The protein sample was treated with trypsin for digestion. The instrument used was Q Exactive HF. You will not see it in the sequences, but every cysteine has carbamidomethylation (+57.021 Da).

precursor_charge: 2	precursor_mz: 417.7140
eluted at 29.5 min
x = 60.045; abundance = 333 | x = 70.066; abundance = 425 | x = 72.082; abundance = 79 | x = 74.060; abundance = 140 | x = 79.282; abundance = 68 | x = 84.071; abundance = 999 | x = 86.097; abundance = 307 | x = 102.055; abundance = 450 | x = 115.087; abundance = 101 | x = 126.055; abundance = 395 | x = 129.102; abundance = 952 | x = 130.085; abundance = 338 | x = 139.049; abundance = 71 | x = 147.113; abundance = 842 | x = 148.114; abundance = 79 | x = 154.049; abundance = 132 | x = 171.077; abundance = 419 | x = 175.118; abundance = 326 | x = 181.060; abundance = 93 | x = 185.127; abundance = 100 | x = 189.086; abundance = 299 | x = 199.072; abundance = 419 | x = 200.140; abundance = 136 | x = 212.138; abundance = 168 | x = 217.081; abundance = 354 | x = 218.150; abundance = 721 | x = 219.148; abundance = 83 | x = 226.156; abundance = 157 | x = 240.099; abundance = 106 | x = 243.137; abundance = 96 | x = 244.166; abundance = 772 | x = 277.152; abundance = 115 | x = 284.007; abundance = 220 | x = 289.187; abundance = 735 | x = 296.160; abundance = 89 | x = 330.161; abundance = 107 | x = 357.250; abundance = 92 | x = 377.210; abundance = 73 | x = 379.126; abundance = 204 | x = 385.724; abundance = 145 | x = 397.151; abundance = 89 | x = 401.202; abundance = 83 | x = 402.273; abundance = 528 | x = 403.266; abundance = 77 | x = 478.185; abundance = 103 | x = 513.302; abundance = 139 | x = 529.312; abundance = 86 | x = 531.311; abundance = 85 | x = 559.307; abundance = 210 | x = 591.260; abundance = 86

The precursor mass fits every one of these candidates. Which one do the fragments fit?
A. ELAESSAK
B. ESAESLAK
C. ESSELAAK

ESSELAAK, choice C.

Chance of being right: 99%
Labelled peaks: 60.05: imm S | 86.10: imm L/I | 102.06: a1+ | 129.10: y1-H2O+ | 130.09: y1-NH3+ | 147.11: y1+ | 148.11: y1+ M+1 | 189.09: a2+ | 199.07: b2-H2O+ | 200.14: y2-H2O+ | 217.08: b2+ | 218.15: y2+ | 289.19: y3+ | 401.20: int(SELA) | 402.27: y4+ | 513.30: y5-H2O+ | 531.31: y5+